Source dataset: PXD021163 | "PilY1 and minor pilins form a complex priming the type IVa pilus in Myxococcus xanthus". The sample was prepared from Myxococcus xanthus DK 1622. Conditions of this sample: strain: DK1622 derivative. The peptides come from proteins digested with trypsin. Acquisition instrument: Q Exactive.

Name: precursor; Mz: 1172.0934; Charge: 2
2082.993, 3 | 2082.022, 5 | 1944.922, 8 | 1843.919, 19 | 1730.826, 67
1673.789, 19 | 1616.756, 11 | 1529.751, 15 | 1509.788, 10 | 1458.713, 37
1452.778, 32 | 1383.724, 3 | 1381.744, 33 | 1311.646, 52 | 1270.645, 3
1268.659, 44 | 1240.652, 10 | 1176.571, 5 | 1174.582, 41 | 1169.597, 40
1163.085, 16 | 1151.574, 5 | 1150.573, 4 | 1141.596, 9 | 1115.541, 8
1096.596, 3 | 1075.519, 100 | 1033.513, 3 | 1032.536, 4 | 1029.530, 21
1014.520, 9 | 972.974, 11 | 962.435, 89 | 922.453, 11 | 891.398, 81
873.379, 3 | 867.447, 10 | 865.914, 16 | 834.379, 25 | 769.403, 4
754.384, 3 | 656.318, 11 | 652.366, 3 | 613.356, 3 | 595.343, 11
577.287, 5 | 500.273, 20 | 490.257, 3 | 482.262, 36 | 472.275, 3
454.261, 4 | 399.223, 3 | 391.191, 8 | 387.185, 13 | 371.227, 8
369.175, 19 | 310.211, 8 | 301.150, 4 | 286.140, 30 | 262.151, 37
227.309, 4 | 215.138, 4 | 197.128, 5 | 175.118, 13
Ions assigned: 175.12 = y1+ +R, 262.15 = y2+ +S, 391.19 = y3+ +E, 490.26 = y4+ +V, 577.29 = y5+ +S, 834.38 = y7+ +PC(cam), 891.40 = y8+ +G, 962.44 = y9+ +A, 1075.52 = y10+ +I, 1174.58 = y11+ +V, 1311.65 = y12+ +H, 656.32 = y12++, 1458.71 = y13+ +F, 1529.75 = y14+ +A, 1616.76 = y15+ +S, 1673.79 = y16+ +G, 1730.83 = y17+ +G, 865.91 = y17++, 1843.92 = y18+ +I, 922.45 = y18++, 1944.92 = y19+ +T, 972.97 = y19++, 1029.53 = y20++ +L, 1115.54 = y22++ +GD, 286.14 = b3+ +IGD, 399.22 = b4+ +L, 500.27 = b5+ +T, 613.36 = b6+ +I, 1032.54 = b11+, 1169.60 = b12+ +H, 1268.66 = b13+ +V, 1381.74 = b14+ +I, 1452.78 = b15+ +A, 1509.79 = b16+ +G, 2082.02 = b21+, 873.38 = y8-H2O+, 482.26 = b5-H2O+, 595.34 = b6-H2O+, 652.37 = b7-H2O+, 867.45 = b10-H2O+, 1014.52 = b11-H2O+, 1151.57 = b12-H2O+, 371.23 = a4+, 472.28 = a5+, 1141.60 = a12+, 1163.09 = precursor-H2O++, 197.13 = LT-H2O internal, 215.14 = LT internal, 387.19 = GDLT internal
Best match: IGDLTIGGSAFHVIAGPC(cam)SVESR
P(correct): 99%
Not ruled out: n/a
Molecular formula: C101H163N29O33S
Precursor error: +1.4 ppm
Backbone bonds with an ion: 20 of 22
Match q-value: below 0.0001
From protein: Phospho-2-dehydro-3-deoxyheptonate aldolase (aroF, Q1CZH7)
Measured neutral mass: 2342.172 Da
Stretches of unproven order: G2-D3, P17-C18